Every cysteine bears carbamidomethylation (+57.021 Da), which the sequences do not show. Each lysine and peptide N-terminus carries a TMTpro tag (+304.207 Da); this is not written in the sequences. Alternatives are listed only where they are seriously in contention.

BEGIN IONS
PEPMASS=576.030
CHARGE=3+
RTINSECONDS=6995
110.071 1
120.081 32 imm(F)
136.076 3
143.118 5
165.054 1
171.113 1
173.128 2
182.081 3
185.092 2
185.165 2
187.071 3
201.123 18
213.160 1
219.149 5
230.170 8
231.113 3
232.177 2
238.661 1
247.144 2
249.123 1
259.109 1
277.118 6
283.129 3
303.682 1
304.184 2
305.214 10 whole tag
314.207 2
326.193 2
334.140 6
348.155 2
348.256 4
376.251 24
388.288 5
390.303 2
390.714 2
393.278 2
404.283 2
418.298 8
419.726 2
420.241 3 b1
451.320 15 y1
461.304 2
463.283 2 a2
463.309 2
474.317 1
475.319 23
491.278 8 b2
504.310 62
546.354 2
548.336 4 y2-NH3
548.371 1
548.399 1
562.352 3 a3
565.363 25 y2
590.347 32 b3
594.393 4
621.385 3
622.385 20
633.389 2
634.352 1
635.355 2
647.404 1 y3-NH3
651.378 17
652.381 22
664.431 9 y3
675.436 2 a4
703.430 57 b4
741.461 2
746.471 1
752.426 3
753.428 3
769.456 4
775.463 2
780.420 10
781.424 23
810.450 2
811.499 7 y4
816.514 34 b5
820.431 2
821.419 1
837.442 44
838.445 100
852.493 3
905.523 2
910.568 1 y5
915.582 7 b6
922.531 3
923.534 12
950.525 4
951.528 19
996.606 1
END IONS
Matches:
* DAVLLVFVNK (very high)
Intensity explained: 32%
Backbone bonds with an ion: 9 of 9
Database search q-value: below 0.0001
Protein: ADP-ribosylation factor 2 (Arf2, Q8BSL7)
Location: 118-127
Organism: Mus musculus
Residues the ladder does not order: none

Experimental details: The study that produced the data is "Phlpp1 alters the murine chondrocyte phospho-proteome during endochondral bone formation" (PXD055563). Species sampled: Mus musculus. Conditions of this sample: material: chondrocytes; extract: total protein (unenriched); fraction: 09. The digest was prepared with trypsin. Note that the instrument was Orbitrap Fusion Lumos.